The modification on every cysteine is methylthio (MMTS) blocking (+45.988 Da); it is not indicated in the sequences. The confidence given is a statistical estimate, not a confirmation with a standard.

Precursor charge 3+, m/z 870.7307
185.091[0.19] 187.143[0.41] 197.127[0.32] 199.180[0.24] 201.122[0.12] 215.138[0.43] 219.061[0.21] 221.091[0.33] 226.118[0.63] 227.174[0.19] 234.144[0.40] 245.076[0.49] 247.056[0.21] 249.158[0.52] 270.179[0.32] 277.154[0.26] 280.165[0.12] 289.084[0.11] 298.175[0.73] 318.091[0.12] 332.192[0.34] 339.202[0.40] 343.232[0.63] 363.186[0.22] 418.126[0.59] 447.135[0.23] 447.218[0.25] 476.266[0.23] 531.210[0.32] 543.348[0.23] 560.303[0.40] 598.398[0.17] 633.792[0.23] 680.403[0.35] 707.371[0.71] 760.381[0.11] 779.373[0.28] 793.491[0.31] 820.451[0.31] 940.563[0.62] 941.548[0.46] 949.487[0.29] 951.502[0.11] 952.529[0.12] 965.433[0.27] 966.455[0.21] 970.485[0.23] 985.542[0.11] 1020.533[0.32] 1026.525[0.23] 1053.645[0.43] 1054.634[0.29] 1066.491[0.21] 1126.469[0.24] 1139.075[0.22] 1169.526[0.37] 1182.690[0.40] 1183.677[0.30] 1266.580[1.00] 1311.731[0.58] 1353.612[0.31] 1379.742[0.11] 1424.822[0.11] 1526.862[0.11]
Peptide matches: {"YLDTTSSMTGSLSPCAELFIDGQK": "99%"}
Monoisotopic mass: 2609.1699 Da | Intensity explained: 35% | Cleavages seen: 12 of 23 | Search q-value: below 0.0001 | Protein: Tricalbin-3 (TCB3, Q03640) | Position in protein: 674-697 | Neutral mass: 2609.170 Da | Order taken from the database: Y1-L2, D3-S6, S7-L12, G22-K24
Interpreted peaks:
249.158 → a2
277.154 → b2
280.165 → int(LSP-H2O)
298.175 → int(LSP)
318.091 → int(PCA)
332.192 → y3
447.135 → int(PCAE)
447.218 → y4
560.303 → y5
633.792 → y11++
707.371 → y6
820.451 → y7
949.487 → y8
965.433 → y18++
1020.533 → y9
1126.469 → b11-H2O
1169.526 → y10
1266.580 → y11
1353.612 → y12

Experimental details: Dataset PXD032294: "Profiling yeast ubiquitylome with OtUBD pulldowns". The sample is from Saccharomyces cerevisiae. Sample details: material: whole cell lysate, affinity pulldown eluate; medium: YPD; time: mid-exponential phase. The protease used was trypsin. Which instrument? Q Exactive.